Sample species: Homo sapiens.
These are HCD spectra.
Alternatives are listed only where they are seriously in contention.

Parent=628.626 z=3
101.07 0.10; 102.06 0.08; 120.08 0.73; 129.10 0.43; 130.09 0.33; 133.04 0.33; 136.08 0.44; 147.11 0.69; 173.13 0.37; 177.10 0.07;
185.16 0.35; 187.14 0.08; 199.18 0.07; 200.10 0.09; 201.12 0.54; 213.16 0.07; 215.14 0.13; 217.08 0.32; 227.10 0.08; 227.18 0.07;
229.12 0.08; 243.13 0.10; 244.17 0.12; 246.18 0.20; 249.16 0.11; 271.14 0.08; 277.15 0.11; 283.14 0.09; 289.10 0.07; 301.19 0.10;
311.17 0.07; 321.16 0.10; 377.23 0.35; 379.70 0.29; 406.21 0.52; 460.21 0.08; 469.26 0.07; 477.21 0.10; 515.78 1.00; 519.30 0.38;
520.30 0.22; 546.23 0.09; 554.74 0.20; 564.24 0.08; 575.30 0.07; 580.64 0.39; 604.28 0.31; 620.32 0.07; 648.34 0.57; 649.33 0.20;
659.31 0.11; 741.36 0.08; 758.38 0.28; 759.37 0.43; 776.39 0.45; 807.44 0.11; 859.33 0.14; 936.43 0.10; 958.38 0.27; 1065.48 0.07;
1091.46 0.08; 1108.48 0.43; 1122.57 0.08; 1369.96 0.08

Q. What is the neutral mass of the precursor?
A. First m/z − 1.00728, then × 3: 1882.856 Da.

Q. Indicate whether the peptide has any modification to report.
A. Yes, it carries deamidation on N9, carbamidomethylation on C11 and carbamidomethylation on C15.

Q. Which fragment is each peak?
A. y1 (147.11), y2 (246.18), y3 (406.21), y4 (519.30), y5 (648.34), y7 (936.43), y9++ (554.74), y10++ (604.28), b5 (477.21), b6 (564.24), b8 (776.39), b11 (1108.48), y1-H2O (129.10), y1-NH3 (130.09), y6-H2O++ (379.70), y7-NH3++ (460.21), b6-H2O (546.23), b8-H2O (758.38), b8-NH3 (759.37), b11-NH3 (1091.46), internal SI-CO (173.13), internal IV-CO (185.16), internal SI (201.12), internal IV (213.16), internal EI-CO (215.14), internal EI (243.13), internal C[Carbamidomethyl]Q (289.10), imm. Q (101.07), imm. E (102.06), imm. F (120.08), imm. C(cam) (133.04)

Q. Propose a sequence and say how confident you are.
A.
#1 GSGFQSIVN[Deamidated]GC[Carbamidomethyl]QEIC[Carbamidomethyl]VK (98%)

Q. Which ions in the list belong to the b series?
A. b5, b6, b8 and b11.